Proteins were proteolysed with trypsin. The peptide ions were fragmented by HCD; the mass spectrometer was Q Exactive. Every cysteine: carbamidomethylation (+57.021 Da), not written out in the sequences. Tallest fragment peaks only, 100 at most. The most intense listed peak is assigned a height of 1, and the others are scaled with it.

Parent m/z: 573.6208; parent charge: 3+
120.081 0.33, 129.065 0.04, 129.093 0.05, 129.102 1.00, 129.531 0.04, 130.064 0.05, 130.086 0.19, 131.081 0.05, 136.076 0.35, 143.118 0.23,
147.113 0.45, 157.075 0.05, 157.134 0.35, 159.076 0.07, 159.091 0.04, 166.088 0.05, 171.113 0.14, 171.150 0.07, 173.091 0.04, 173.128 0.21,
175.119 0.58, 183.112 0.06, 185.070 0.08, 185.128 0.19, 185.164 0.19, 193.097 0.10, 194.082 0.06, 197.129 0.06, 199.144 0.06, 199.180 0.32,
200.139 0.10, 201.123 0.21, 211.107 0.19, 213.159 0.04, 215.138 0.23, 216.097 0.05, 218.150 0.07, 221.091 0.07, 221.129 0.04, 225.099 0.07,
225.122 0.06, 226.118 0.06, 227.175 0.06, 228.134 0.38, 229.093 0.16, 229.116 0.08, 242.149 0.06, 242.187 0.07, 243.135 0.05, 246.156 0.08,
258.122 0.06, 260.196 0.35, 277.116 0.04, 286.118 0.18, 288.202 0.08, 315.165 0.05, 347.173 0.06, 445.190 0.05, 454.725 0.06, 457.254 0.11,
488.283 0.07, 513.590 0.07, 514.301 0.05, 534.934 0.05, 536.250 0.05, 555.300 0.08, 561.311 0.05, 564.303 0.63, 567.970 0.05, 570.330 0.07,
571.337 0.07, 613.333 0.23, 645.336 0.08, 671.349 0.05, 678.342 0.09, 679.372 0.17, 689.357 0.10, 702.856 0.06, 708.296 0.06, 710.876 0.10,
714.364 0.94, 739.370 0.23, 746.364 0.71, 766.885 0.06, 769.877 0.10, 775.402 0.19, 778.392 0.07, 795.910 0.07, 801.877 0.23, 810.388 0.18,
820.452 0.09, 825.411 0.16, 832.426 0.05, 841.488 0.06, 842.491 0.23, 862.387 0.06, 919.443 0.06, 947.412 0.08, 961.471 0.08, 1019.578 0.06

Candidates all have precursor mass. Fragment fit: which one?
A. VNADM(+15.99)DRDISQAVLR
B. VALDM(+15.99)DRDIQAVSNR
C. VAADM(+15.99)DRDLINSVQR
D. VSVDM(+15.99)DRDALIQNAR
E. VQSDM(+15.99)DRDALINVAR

Choice E, VQSDM(+15.99)DRDALINVAR.

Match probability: 0.99
Annotated peaks: 714.36 is y13-CH4SO++; 746.36 is y13++; 175.12 is y1; 228.13 is b2; 801.88 is y14-NH3++; 613.33 is y11-CH4SO++; 211.11 is b2-NH3; 810.39 is y14++; 200.14 is a2; 246.16 is y2; 645.34 is y11++; 778.39 is y14-CH4SO++; 702.86 is y12++; 514.30 is y9++; 315.17 is b3